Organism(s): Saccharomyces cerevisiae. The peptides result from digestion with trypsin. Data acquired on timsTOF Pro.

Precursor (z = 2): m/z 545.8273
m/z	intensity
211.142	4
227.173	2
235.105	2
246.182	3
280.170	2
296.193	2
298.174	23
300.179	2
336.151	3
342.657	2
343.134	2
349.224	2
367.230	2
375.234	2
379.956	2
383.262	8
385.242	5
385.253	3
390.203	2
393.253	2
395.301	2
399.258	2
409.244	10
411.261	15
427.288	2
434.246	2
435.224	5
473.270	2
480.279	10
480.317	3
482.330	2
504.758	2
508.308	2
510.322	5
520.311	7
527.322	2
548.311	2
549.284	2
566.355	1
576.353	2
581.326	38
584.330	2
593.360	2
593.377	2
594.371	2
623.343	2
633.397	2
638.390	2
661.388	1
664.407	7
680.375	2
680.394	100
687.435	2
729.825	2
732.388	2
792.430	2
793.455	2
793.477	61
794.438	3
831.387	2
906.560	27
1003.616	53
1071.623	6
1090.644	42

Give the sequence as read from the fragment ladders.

Converting the precursor at m/z 545.8273 (2+) to neutral mass gives 1089.640 Da.

In the y series, reading runs from the C-terminus and begins at water plus a proton (19.018):
y2 246.182: +227.164 = a gap consistent with K + V
y3 409.244: +163.062 = Y
y4 480.279: +71.035 = A
y5 581.326: +101.047 = T
y6 680.394: +99.068 = V
y7 793.477: +113.083 = L/I
y8 906.560: +113.083 = L/I
y9 1003.616: +97.056 = P
Mass difference, last y ion to MH+: 87.03 = S

Beginning at a proton (1.007), read the b ions from the N-terminus:
b? 298.174: +297.167 = an open gap
b? 411.261: +113.087 = L/I
b? 510.322: +99.061 = V

These singly charged ions give only part of the sequence: SPLLVTAY<gap 227.164>. Any L could be I.

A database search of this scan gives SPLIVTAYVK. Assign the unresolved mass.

VK weighs 227.163, for the gap of 227.164.
The peptide's calculated mass is 1089.643 Da.

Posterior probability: 99%
Peak labels:
246.182: y2
409.244: y3
480.279: y4
581.326: y5
680.394: y6
793.477: y7
906.560: y8
1003.616: y9
298.174: b3
411.261: b4
510.322: b5
393.253: b4-H2O
593.360: b6-H2O
664.407: b7-H2O
383.262: a4
482.330: a5
1090.644: p
211.142: internal PL
227.173: internal LI
235.105: internal AY
336.151: internal TAY
385.242: internal IVTA
427.288: internal LIVT
435.224: internal VTAY